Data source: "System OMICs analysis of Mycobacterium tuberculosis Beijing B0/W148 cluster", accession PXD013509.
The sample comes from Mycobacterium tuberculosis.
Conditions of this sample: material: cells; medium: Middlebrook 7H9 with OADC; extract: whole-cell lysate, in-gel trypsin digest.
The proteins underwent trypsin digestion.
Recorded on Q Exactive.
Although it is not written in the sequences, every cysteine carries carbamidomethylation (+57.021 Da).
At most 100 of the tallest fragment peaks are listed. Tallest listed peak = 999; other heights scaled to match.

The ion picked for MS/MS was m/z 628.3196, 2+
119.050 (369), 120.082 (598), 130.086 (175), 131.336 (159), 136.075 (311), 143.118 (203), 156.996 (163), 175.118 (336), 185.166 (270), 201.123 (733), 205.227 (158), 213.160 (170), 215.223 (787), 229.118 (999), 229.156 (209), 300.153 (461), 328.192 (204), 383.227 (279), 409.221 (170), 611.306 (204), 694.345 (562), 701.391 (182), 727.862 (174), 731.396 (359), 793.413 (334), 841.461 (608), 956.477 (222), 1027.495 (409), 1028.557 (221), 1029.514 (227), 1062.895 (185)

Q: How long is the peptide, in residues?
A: Peptide length = 11 residues.

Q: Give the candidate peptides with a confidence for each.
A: VEAYVGLDSFR
Certainty: near certain, 99%
Not ruled out: none

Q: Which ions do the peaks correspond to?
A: 120.082 -> imm(F), 136.075 -> imm(Y), 175.118 -> y1, 201.123 -> a2, 229.118 -> b2, 300.153 -> b3, 409.221 -> y3, 694.345 -> y6, 793.413 -> y7, 956.477 -> y8

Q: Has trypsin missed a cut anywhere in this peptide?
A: There are none.

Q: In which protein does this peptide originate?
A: Alanine--tRNA ligase (alaS, P9WFW7), residues 716 to 726.

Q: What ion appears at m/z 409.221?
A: m/z 409.221 is y3: the last 3 residues (SFR), charge 1+.

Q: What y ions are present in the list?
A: y1, y3, y6, y7 and y8.